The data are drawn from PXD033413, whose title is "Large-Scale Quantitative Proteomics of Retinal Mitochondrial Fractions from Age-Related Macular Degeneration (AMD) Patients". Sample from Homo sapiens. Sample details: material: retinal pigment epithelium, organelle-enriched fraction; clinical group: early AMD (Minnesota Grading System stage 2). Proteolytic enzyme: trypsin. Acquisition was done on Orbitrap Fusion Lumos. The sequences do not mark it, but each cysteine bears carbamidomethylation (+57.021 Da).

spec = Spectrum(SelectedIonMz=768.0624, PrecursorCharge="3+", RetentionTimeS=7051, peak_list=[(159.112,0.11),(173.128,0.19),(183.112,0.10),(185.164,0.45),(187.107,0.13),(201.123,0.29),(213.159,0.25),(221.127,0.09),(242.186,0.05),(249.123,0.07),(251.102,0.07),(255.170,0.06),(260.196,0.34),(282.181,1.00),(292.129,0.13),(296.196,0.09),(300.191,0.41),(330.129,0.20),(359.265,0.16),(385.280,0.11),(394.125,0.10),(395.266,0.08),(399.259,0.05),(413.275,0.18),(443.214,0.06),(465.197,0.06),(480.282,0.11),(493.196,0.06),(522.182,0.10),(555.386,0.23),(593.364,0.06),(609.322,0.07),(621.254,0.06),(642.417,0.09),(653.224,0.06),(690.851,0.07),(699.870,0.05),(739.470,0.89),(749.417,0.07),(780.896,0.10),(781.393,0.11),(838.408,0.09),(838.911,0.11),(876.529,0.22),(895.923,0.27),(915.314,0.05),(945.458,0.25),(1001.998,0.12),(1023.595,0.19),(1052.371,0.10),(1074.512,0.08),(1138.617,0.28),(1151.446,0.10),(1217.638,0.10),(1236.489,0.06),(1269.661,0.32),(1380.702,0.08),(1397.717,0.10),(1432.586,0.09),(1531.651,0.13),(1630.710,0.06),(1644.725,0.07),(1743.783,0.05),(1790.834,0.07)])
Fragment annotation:
m/z 260.196: y2 +LK
m/z 359.265: y3 +V
m/z 555.386: y5 +PV
m/z 642.417: y6 +S
m/z 739.470: y7 +P
m/z 876.529: y8 +H
m/z 1023.595: y9 +F
m/z 1138.617: y10 +D
m/z 1269.661: y11 +M
m/z 1397.717: y12 +Q
m/z 780.896: y13^2 +Y
m/z 838.408: y14^2 +D
m/z 1790.834: y15 +D
m/z 895.923: y15^2
m/z 945.458: y16^2 +V
m/z 1001.998: y17^2 +L
m/z 201.123: b2 +LS
m/z 300.191: b3 +V
m/z 413.275: b4 +L
m/z 242.186: y2-18
m/z 1380.702: y12-17
m/z 690.851: y12-17^2
m/z 183.112: b2-18
m/z 282.181: b3-18
m/z 395.266: b4-18
m/z 173.128: a2
m/z 385.280: a4
m/z 159.112: internal SV-28
m/z 185.164: internal VL-28
m/z 187.107: internal SV
m/z 213.159: internal VL
m/z 292.129: internal YQ
m/z 296.196: internal PVV
m/z 330.129: internal VDD
m/z 394.125: internal DDY
m/z 399.259: internal SVLV
m/z 443.214: internal LVDD
m/z 480.282: internal PSPVV
m/z 493.196: internal VDDY
m/z 522.182: internal DDYQ
m/z 593.364: internal PSPVVL
m/z 781.393: y13^2+i
m/z 838.911: y14^2+i
ID: LSVLVDDYQMDFHPSPVVLK (near certain)
Formula: C106H164N24O31S | Monoisotopic mass: 2301.1715 Da | Precursor error: -2.7 ppm | Backbone bonds with an ion: 16 of 19 | Protein match: Mitofusin-2 (MFN2, O95140) | Location: 441-460 | Protein's organism: Homo sapiens | Order taken from the database: L1-S2, P16-V17, L19-K20